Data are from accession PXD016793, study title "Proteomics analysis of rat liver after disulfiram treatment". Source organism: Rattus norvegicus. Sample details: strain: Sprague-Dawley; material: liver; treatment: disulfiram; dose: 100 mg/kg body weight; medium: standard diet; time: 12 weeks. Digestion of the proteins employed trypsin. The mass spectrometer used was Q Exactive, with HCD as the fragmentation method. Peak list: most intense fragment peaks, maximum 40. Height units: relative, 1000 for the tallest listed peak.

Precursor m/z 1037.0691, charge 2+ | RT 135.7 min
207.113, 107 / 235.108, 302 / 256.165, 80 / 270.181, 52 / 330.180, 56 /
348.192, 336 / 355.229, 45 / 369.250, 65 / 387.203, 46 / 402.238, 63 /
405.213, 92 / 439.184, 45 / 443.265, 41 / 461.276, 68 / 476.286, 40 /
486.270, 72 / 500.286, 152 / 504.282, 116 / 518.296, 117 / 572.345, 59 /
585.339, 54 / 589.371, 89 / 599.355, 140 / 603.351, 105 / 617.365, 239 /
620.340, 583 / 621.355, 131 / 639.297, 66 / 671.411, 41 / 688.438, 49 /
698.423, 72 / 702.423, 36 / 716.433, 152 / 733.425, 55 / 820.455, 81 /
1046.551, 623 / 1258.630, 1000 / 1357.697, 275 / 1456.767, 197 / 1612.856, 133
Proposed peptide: SFLIGVVVPDPESLPSFAAK, 0.99
Modified residues: none
Chemical formula: C98H153N21O28
Calculated mass: 2072.1194 Da
Bond coverage: 11 of 19
From protein: Long-chain-fatty-acid--CoA ligase 5 (Acsl5, O88813)
Organism: Rattus norvegicus
Neutral mass: 2072.124 Da
Order taken from the database: S1-F2, P9-D10, P11-E12, P15-K20
Ions assigned: 207.11 = a2; 235.11 = b2; 256.17 = GVV internal; 270.18 = IGV internal; 330.18 = b3-H2O; 348.19 = b3; 369.25 = IGVV internal; 439.18 = PDPE internal; 443.27 = b4-H2O; 461.28 = b4; 500.29 = b5-H2O; 518.30 = b5; 589.37 = a6; 599.36 = b6-H2O; 617.37 = b6; 620.34 = y6; 639.30 = PDPESL internal; 688.44 = a7; 698.42 = b7-H2O; 716.43 = b7; 733.43 = y7; 820.46 = y8; 1046.55 = y10; 1258.63 = y12; 1357.70 = y13; 1456.77 = y14; 1612.86 = y16